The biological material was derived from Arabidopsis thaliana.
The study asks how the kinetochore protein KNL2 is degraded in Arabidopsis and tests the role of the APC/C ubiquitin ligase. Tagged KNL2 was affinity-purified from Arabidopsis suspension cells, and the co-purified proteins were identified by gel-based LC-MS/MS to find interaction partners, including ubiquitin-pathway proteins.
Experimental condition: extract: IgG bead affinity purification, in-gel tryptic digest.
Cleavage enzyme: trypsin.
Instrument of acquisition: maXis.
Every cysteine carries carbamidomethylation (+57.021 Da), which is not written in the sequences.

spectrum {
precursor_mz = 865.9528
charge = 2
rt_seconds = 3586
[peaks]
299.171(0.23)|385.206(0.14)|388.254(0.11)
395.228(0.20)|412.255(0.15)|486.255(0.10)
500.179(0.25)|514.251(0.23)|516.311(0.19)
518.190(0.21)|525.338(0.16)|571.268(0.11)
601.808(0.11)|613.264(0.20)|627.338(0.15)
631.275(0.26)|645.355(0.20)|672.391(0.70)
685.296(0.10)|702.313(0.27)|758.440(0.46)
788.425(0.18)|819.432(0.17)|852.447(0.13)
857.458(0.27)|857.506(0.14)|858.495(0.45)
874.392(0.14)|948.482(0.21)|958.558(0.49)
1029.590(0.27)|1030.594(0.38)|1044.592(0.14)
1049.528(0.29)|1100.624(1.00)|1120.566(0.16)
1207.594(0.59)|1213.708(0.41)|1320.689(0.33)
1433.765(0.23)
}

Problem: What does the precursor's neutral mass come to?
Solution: Result 1729.891 Da; calc: (m/z − 1.00728) × 2.

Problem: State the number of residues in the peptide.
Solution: It has 15 residues.

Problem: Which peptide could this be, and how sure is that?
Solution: EMEQLAATVIEQQLK
Match confidence: secure
Alternative assignments: -

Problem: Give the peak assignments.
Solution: [(388.254, "y3 +QLK"), (516.311, "y4 +Q"), (645.355, "y5 +E"), (758.440, "y6 +I"), (857.506, "y7 +V"), (958.558, "y8 +T"), (1029.590, "y9 +A"), (1100.624, "y10 +A"), (1213.708, "y11 +L"), (518.190, "b4"), (631.275, "b5 +L"), (702.313, "b6 +A"), (874.392, "b8 +AT"), (627.338, "y5-H2O"), (500.179, "b4-H2O"), (613.264, "b5-H2O")]
Likely co-fragmented peptide: QAVLLSATEASEMILR (2+), giving b3 299.171, b4 412.255, b5 525.338, y7 819.432, y8 948.482, y9 1049.528, y10 1120.566, y11 1207.594, y13 1433.765